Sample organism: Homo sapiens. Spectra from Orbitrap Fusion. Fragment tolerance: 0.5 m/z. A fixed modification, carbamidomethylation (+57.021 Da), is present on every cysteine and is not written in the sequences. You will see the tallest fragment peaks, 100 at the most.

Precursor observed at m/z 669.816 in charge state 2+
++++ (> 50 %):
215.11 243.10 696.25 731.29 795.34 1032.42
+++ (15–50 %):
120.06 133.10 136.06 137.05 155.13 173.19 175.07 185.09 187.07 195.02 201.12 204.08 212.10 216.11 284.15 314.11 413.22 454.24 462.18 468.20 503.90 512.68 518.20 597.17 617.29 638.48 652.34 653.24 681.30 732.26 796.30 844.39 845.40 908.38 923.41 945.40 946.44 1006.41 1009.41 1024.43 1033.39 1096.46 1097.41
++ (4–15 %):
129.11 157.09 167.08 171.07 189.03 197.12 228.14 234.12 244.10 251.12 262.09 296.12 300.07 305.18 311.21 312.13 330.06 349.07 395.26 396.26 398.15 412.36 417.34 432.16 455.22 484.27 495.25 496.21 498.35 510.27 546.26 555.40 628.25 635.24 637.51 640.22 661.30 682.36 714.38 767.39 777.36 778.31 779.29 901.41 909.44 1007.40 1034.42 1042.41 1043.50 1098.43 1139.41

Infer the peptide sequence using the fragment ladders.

Neutral mass 1337.617 Da (precursor m/z 669.816, 2+).

y ladder, read from the C-terminal end, beginning with water plus a proton (19.018):
y? 185.09: +166.07 = an unresolved gap
y? 314.11: +129.02 = E
y? 518.20: +204.09 = perhaps F + G, or G + M(+15.99) (order unknown)
y? 681.30: +163.10 = Y
y? 795.34: +114.04 = N
y? 908.38: +113.04 = L/I
y? 1009.41: +101.03 = T
y? 1096.46: +87.05 = S
Mass difference, last y ion to MH+: 242.16 = perhaps E + L/I, or K/Q + N (order unknown)

b series | from N-terminus | start H+ (1.007):
b2 243.10: +242.09 = perhaps E + L/I, or K/Q + N (order unknown)
b3 330.06: +86.96 = S

From these steps alone: [242.09]STLNY[204.09]E[166.07]. Leu and Ile weigh the same, so both are written L.

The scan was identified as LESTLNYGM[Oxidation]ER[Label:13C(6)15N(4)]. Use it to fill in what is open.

242.09 Da is LE, whose residues add up to 242.127.
204.09 Da is GM[Oxidation], whose residues add up to 204.057.
166.07 Da is R[Label:13C(6)15N(4)], whose residues add up to 166.109.
Peptide mass: 1337.616 Da (calculated).

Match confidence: 0.99
Labelled peaks: y6 (795.34), a2 (215.11), b2 (243.10), y1 (185.09), y9 (1096.46), y4 (518.20), y5 (681.30), y7 (908.38), y9 isotope (1097.41), y6 isotope (796.30), immonium Y (136.06), b4-H2O (413.22), y2 (314.11), y8 (1009.41), y7 isotope (909.44), y2-H2O (296.12), y6-NH3 (778.31), b3 (330.06), y6^2 (398.15), y5 isotope (682.36), y1-H2O (167.08)